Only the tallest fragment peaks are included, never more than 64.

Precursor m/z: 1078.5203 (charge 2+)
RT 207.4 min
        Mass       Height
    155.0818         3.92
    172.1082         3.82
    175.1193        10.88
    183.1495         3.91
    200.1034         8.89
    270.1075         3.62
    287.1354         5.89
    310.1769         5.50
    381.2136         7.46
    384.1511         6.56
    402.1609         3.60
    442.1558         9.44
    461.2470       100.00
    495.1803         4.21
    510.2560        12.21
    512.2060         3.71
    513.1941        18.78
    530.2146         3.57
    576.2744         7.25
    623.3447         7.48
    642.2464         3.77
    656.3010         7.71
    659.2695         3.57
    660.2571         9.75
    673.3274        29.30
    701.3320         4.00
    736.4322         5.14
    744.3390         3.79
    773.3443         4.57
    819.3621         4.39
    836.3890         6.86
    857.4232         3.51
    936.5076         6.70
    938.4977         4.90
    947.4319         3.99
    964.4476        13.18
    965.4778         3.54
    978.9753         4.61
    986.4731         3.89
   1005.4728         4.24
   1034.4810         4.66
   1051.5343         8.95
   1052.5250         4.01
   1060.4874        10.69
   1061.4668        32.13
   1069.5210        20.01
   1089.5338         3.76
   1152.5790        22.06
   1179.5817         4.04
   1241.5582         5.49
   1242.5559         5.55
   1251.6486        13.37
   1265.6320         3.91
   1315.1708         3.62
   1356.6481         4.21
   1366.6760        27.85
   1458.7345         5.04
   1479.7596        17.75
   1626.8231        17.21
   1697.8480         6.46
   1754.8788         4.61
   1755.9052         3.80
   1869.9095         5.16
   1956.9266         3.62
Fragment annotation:
310.1769 y2 +YK
381.2136 y3 +A
510.2560 y4 +E
623.3447 y5 +I
736.4322 y6 +I
936.5076 y8 +AE
1051.5343 y9 +D
1152.5790 y10 +T
1251.6486 y11 +V
1366.6760 y12 +D
1479.7596 y13 +L
1626.8231 y14 +F
1697.8480 y15 +A
1754.8788 y16 +G
1869.9095 y17 +N(+0.98)
1956.9266 y18 +S
978.9753 y18(2+)
200.1034 b2 +QA
287.1354 b3 +S
402.1609 b4 +N(+0.98)
530.2146 b6 +GA
270.1075 b3-NH3
384.1511 b4-H2O
442.1558 b5-NH3
512.2060 b6-H2O
513.1941 b6-NH3
660.2571 b7-NH3
773.3443 b8-NH3
172.1082 a2
1069.5210 precursor-H2O(2+)
Peptide: QASN(+0.98)GAFLDVTDAEIIEAYK
Probability correct: 99%
Monoisotopic mass: 2155.0321 Da | Error: -2.8 ppm | Explained intensity: 46% | Bond coverage: 16 of 19 | Measured neutral mass: 2155.026 Da

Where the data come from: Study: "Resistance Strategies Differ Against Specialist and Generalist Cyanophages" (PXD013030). The study examines how naturally resistant marine Synechococcus cyanobacteria resist infection by specialist and generalist cyanophages, and whether resistance acts outside the cell (blocking entry) or inside it (arrest during infection). Proteomics was run on cyanobacterial cultures infected with cyanophages, plus an uninfected culture. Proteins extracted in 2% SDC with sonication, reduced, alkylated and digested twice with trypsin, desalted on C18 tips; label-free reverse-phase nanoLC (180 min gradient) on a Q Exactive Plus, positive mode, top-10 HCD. Recorded for this sample: organism: Synechococcus; treatment: cyanophage infection. Proteins were cut into peptides with trypsin. Method used for fragmentation: HCD.